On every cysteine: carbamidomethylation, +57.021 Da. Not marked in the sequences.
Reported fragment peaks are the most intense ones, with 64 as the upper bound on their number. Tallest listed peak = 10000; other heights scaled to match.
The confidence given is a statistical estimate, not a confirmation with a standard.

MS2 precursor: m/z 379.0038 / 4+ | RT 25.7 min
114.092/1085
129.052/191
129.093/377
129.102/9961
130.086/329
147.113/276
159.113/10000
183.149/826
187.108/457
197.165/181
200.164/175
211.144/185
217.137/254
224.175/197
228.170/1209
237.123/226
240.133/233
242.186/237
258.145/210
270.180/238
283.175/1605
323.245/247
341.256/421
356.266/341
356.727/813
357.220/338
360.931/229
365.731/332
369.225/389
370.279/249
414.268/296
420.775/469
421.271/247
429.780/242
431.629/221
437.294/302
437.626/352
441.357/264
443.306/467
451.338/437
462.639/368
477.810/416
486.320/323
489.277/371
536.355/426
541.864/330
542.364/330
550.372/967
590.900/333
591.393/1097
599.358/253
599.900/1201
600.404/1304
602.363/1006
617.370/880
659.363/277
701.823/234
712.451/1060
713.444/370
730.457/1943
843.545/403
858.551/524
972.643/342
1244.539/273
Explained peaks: y1 at 147.113, y5 at 617.370, y6 at 730.457, y6++ at 365.731, y7 at 858.551, y7++ at 429.780, y8++ at 486.320, y9++ at 550.372, y10++ at 599.900, b2 at 187.108, b4 at 414.268, b5 at 542.364, y1-H2O at 129.102, y1-NH3 at 130.086, y2-H2O at 258.145, y5-H2O at 599.358, y6-H2O at 712.451, y6-H2O++ at 356.727, y6-NH3++ at 357.220, y7-H2O++ at 420.775, y7-NH3++ at 421.271, y8-NH3++ at 477.810, y9-NH3++ at 541.864, y10-H2O++ at 590.900, y10-NH3++ at 591.393, a2 at 159.113, internal VK at 228.170, internal KI at 242.186, internal VKI at 341.256, internal KVK at 356.266, internal KIK at 370.279, y10++ iso1 at 600.404
Candidate: SVKVKIKLGRKEK (0.99)
PTMs: none; Calculated monoisotopic mass: 1511.9875 Da; Error: -0.9 ppm; Matched intensity: 75%; Protein: SWI/SNF-related matrix-associated actin-dependent regulator of chromatin subfamily A member 4 (SMARCA4, P51532); Position in protein: 1592-1604; Protein's organism: Homo sapiens; Neutral mass: 1511.986 Da; Order taken from the database: S1-V2, G9-E12

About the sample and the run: Sample species: Homo sapiens. Proteins were cut into peptides with trypsin. The fragmentation method was HCD.